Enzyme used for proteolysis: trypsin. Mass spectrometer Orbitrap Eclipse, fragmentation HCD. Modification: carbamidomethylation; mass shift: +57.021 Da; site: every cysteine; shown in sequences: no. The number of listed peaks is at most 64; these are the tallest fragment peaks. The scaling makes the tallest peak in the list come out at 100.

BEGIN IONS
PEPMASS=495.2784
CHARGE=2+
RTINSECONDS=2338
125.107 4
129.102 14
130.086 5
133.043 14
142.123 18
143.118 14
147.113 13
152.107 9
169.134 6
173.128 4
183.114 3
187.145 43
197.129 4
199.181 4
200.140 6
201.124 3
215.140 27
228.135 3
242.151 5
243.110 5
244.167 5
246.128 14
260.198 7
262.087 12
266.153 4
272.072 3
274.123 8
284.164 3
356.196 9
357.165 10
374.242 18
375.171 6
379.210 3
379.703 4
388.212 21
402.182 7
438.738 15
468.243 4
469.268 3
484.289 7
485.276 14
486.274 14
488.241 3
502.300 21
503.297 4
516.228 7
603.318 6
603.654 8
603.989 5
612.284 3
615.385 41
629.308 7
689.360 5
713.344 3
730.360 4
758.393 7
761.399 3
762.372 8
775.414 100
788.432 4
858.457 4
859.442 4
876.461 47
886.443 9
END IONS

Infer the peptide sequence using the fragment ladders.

For precursor m/z 495.2784 and charge 2+: neutral mass 988.542 Da.

y series, reading in from the C-terminus, initial value water plus a proton (19.018):
y1 147.113: +128.095 = K
y2 260.198: +113.085 = L/I
y3 374.242: +114.044 = N
y4 502.300: +128.058 = Q
y5 615.385: +113.085 = L/I
y6 775.414: +160.029 = C(+57.02)
y7 876.461: +101.047 = T
From the last y ion up to MH+: 113.09 = L/I

In the b series, reading runs from the N-terminus and begins at a proton (1.007):
b2 215.140: +214.133 = a mass that would fit L/I + T
b3 375.171: +160.031 = C(+57.02)
b? 730.360: +355.189 = a stretch that the mass alone does not identify
The gap from the last b ion to the whole peptide (MH+, less water) is 241.18, which corresponds to a mass that would fit K + L/I

The peptide that matches is LTCLQNLK, with a calculated mass of 988.538 Da. Note that the steps do not separate L from I.

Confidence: very high
Explained peaks:
129.102 → y1-H2O
130.086 → y1-NH3
133.043 → Imm-C(cam)
147.113 → y1
187.145 → a2
197.129 → b2-H2O
200.140 → int. NL-CO
215.140 → b2
228.135 → int. NL
242.151 → int. LQ
243.110 → int. QN
246.128 → int. CL-CO
260.198 → y2
262.087 → int. TC
274.123 → int. CL
356.196 → int. LQN
357.165 → b3-H2O
374.242 → y3
375.171 → b3
379.703 → y6-NH3++
388.212 → y6++
402.182 → int. CLQ
438.738 → y7++
484.289 → y4-H2O
485.276 → y4-NH3
486.274 → precursor-H2O++
502.300 → y4
516.228 → int. CLQN
615.385 → y5
730.360 → b6
758.393 → y6-NH3
775.414 → y6
858.457 → y7-H2O
859.442 → y7-NH3
876.461 → y7